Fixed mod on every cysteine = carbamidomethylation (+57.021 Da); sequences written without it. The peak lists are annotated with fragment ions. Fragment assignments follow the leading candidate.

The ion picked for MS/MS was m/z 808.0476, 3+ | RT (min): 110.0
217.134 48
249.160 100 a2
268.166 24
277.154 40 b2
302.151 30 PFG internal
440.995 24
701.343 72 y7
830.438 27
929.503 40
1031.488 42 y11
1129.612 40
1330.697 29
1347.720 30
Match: YIVFNFDTM(+15.99)PFGATTPEADAAK 0.60

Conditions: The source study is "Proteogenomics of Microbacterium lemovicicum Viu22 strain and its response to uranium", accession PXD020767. The sample comes from Microbacterium sp. LEw-1055. Proteins were proteolysed with trypsin. The peptides were measured on Q Exactive HF.